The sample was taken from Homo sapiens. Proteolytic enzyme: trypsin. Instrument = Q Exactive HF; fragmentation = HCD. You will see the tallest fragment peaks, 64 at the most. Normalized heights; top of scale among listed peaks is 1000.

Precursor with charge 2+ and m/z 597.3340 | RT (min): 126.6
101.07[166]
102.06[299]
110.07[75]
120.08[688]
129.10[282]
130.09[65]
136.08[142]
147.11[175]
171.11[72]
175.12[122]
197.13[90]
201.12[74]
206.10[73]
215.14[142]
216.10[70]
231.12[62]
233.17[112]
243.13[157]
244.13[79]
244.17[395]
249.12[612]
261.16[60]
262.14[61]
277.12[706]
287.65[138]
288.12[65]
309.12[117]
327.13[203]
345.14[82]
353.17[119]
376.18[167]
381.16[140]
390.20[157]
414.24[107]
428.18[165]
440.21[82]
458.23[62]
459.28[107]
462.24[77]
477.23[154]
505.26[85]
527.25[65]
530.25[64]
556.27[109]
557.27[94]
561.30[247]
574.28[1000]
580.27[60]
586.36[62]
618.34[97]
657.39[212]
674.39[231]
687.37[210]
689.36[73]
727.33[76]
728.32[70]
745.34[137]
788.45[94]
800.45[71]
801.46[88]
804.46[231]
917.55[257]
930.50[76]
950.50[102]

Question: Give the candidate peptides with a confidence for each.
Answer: FELFADKVPK [confident]

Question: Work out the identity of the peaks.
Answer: 102.06: E immonium, 120.08: F immonium, 129.10: y1-H2O, 130.09: y1-NH3, 147.11: y1, 244.17: y2, 249.12: a2, 277.12: b2, 390.20: b3, 414.24: internal ADKV, 462.24: internal FADK, 586.36: y5, 657.39: y6, 804.46: y7, 917.55: y8, 950.50: b8

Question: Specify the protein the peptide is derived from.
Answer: Peptidyl-prolyl cis-trans isomerase A (PPIA, P62937), residues 22 to 31.

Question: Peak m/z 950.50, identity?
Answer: At m/z 950.50: b8, corresponding to the first 8 residues (FELFADKV), charge 1+.

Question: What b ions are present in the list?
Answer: b2, b3 and b8.

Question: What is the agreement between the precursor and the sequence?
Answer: By calculation the m/z is 597.3319, which means an error of +3.5 ppm.